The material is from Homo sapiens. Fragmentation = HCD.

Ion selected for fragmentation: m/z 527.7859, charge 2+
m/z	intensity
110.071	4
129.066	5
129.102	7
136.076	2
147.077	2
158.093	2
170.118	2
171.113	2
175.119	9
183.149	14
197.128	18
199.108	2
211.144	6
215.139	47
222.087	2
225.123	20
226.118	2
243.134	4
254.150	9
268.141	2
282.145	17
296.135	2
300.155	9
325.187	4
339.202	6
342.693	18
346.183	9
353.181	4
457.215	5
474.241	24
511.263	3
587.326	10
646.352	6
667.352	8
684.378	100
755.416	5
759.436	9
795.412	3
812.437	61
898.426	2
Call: EIGAPIQGNR
ID confidence: very high, 99%
Next best: none found
Modified residues: none | Error: +0.5 ppm | Bonds covered: 7 of 9 | Protein's organism: Homo sapiens | Precursor neutral mass: 1053.557 Da
Peak identities:
y1 175.119
y3 346.183
y4 474.241
y5 587.326
y6 684.378
y6²⁺ 342.693
y7 755.416
y8 812.437
b2 243.134
b3 300.155
y1-NH3 158.093
y4-NH3 457.215
y6-NH3 667.352
y8-NH3 795.412
b2-H2O 225.123
b3-H2O 282.145
b4-H2O 353.181
a2 215.139
internal-GA 129.066
internal-IG 171.113
internal-PI-CO 183.149
internal-PI 211.144
internal-GAP 226.118
internal-PIQ 339.202